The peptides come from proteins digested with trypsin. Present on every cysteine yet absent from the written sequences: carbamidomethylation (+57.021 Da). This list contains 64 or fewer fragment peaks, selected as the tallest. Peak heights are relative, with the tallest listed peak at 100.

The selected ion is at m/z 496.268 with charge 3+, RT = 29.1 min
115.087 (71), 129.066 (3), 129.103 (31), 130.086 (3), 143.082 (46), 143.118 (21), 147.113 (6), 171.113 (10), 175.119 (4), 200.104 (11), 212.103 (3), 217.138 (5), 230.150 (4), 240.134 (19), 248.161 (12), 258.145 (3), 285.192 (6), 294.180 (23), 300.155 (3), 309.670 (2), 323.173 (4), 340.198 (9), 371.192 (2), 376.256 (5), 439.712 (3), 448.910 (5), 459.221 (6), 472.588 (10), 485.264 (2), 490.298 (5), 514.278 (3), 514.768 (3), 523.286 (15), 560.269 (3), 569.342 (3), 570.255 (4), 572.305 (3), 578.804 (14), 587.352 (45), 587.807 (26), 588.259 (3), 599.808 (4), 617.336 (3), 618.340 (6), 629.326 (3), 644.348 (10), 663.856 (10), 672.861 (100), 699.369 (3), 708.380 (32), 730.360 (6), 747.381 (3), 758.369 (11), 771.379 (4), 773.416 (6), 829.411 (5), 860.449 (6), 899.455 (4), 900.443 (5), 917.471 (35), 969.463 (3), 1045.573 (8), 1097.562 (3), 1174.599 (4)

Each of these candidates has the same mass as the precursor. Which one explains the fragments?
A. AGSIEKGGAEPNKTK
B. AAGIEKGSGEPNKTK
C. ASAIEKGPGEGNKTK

Choice B, AAGIEKGSGEPNKTK. Matched b and y ion counts: 9 for A, 19 for B and 5 for C.

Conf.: near certain
Fragment annotation:
ion	m/z
y1	147.113
y2	248.161
y3	376.256
y4	490.298
y5	587.352
y5^2	294.180
y7	773.416
y8	860.449
y9	917.471
y10	1045.573
y10^2	523.286
y11	1174.599
y11^2	587.807
y12^2	644.348
y13^2	672.861
y13^3	448.910
y14^2	708.380
y14^3	472.588
b2	143.082
b3	200.104
b10	900.443
y1-H2O	129.103
y1-NH3	130.086
y2-H2O	230.150
y5-H2O	569.342
y6-NH3	699.369
y9-H2O	899.455
y10-H2O^2	514.278
y10-NH3^2	514.768
y11-H2O^2	578.804
y13-H2O^2	663.856
a2	115.087
internal AG	129.066
internal GI-CO	143.118
internal GI	171.113
internal PN	212.103
internal EK-H2O	240.134
internal EK	258.145
internal GIE	300.155
internal PNK	340.198
internal AGIE	371.192